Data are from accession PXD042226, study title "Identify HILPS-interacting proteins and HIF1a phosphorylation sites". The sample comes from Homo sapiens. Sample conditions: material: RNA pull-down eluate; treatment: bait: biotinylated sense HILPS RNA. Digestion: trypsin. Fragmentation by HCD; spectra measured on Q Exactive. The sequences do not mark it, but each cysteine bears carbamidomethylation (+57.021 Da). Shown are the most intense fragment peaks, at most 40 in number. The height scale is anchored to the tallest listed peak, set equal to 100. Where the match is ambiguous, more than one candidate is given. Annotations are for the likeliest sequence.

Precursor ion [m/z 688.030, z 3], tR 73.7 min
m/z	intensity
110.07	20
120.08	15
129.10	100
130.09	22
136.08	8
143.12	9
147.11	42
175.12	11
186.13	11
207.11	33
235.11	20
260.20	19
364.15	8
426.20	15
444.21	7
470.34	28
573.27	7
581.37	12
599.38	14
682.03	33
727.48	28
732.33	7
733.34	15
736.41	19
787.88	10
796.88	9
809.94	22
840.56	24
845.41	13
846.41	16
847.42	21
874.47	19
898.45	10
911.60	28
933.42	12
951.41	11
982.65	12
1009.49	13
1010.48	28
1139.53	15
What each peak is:
120.08 → immonium F
129.10 → y1-H2O
130.09 → y1-NH3
147.11 → y1
186.13 → int(GK)
207.11 → int(FS-CO)
235.11 → int(FS)
260.20 → y2
364.15 → int(Q(deam)FS)
426.20 → b4-H2O
444.21 → b4
470.34 → y4
573.27 → b5-H2O
581.37 → y5-H2O
599.38 → y5
682.03 → prec-H2O^3
727.48 → y6
736.41 → y14^2
787.88 → b15-H2O^2
796.88 → b15^2
809.94 → y15^2
840.56 → y7
845.41 → b16^2
874.47 → y16^2
911.60 → y8
933.42 → b9-H2O
951.41 → b9
982.65 → y9
What it could be:
- EGKQ(deam)FSSADEAALKEPIIK [99%]
PTMs: deamidation on Q4; Chemical formula: C91H148N22O32; Calculated monoisotopic mass: 2061.0630 Da; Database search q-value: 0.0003; Protein's organism: Homo sapiens; Precursor neutral mass: 2061.068 Da; Residues the ladder does not order: E1-K3, S6-D9